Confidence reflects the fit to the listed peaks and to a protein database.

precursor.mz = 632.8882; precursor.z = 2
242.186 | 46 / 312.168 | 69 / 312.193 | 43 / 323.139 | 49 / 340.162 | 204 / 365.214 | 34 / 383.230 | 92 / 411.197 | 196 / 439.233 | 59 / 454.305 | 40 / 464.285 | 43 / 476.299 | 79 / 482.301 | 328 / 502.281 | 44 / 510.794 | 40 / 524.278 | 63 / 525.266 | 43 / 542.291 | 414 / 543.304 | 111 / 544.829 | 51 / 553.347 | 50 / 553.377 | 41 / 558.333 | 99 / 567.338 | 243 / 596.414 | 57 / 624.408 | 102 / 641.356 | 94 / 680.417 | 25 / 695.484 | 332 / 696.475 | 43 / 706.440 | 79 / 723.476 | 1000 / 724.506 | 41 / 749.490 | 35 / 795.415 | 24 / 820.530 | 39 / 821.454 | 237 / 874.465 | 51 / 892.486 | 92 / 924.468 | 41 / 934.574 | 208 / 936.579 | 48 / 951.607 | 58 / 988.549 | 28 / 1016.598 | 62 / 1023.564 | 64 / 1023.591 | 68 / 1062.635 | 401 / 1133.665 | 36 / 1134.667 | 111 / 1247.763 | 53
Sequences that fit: {"KIPLTAVPNQAI": "very strong, 99%"}
Mods: none
Mass error: +5.4 ppm
Cleavages seen: 8 of 11
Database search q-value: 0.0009
Protein: Cyanophage baseplate Pam3 plug gp18 domain-containing protein (A0A6M4B9Y7)
Precursor neutral mass: 1263.762 Da
Order not shown by the fragments: K1-I2, P3-T5
Fragment ions:
542.29  y5
641.36  y6 +V
1023.59  y10
242.19  b2 +KI
553.38  b5 +PLT
624.41  b6 +A
723.48  b7 +V
820.53  b8 +P
934.57  b9 +N
1062.64  b10 +Q
1133.67  b11 +A
567.34  b11++
525.27  y5-NH3
706.44  b7-NH3
558.33  b11-H2O++
596.41  a6
695.48  a7
312.19  int PLT
340.16  int PNQ
383.23  int PLTA
411.20  int PNQA
439.23  int VPNQ
482.30  int PLTAV

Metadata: Enzymatic digestion was performed using trypsin. Which instrument? timsTOF HT.